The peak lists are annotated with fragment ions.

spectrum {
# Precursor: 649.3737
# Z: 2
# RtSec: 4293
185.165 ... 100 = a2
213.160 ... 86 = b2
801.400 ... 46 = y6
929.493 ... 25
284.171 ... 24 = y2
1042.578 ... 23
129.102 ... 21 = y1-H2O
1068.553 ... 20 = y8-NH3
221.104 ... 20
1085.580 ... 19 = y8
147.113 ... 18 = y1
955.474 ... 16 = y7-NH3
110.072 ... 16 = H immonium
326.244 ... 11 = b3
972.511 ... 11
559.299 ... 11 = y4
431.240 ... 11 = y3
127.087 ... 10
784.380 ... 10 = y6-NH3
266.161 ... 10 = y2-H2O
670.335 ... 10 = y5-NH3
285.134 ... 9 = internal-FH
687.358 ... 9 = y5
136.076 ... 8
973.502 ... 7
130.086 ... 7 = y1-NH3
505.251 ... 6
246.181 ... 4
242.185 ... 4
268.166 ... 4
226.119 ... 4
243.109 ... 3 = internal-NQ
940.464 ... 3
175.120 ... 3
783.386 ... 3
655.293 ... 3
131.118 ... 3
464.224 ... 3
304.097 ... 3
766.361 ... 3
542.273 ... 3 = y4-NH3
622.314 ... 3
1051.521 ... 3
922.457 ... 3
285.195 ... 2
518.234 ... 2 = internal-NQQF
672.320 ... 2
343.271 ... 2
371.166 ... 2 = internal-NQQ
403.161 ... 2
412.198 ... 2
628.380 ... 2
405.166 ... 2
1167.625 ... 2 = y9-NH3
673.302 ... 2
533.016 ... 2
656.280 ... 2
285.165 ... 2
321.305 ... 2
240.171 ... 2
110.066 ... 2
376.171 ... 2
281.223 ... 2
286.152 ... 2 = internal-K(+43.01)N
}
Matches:
1. LVIK(+43.01)NQQFHK, very likely
2. (+43.01)-LVIKNQQFHK, long shot
The site of the modification is ambiguous.
Mods: carbamylation on K4
Chemical formula: C59H96N18O15
Theoretical neutral mass: 1296.7303 Da
Precursor error: +2.0 ppm
Intensity explained: 71%
Backbone bonds with an ion: 8 of 9
Protein's organism: Homo sapiens
Residues whose order the peaks leave open: L1-V2

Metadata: This one is from Homo sapiens. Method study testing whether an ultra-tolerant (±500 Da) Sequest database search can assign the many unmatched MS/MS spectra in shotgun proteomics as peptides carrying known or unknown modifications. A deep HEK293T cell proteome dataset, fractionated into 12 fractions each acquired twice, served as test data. Experimental condition: strain: HEK293T; material: cells; method: Q Exactive, data-dependent MS/MS. Peptides were generated by digestion with trypsin. The technique used to fragment the peptides was HCD.